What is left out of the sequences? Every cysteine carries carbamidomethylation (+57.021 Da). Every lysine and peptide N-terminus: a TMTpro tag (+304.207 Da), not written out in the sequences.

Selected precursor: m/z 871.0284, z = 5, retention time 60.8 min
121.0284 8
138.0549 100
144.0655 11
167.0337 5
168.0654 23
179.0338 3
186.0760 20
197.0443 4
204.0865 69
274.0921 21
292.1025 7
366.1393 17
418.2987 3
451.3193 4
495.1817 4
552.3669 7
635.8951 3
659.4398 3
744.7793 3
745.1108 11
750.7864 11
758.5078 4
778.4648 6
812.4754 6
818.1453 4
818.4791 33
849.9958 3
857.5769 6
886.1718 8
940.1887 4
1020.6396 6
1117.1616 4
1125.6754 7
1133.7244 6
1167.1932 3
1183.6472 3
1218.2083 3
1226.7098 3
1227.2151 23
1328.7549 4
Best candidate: LLQVVYLHSNN(+2100.76)ITK
Probability correct: 90%
Modified residues: an N-glycan of composition HexNAc5Hex4Fuc1NeuAc1 on N11
Chemical formula: C172[13C]14H306N28[15N]4O84
Calculated monoisotopic mass: 4350.1008 Da
Error: +1.1 ppm
Explained intensity: 85%
Bonds covered: 9 of 13
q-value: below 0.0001
Taxon: Homo sapiens
Observed mass: 4350.106 Da
Identified fragments: 138.0549: oxonium HexNAc fragment, 144.0655: oxonium HexNAc fragment, 168.0654: oxonium HexNAc-2H2O, 186.0760: oxonium HexNAc-H2O, 204.0865: oxonium HexNAc, 274.0921: oxonium NeuAc-H2O, 292.1025: oxonium NeuAc, 366.1393: oxonium HexHexNAc, 418.2987: b1, 451.3193: y1, 552.3669: y2, 635.8951: b8²⁺, 659.4398: b3, 750.7864: Y0³⁺, 758.5078: b4, 818.4791: Y1³⁺, 849.9958: b12²⁺, 857.5769: b5, 886.1718: Y2³⁺, 940.1887: Y3³⁺, 1020.6396: b6, 1125.6754: Y0²⁺, 1133.7244: b7, 1227.2151: Y1²⁺, 1328.7549: Y2²⁺

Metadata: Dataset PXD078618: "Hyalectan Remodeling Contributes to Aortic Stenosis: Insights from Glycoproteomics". The sample was prepared from Homo sapiens. The sample: material: aortic valve leaflet; extract: guanidine HCl extract, glycopeptide enriched (HILIC-Z); multiplexed groups: control valve, noncalcified and calcified regions of diseased valve, pooled reference. Proteolysis was carried out with trypsin. Fragmentation was carried out by HCD, with Orbitrap Ascend as the instrument.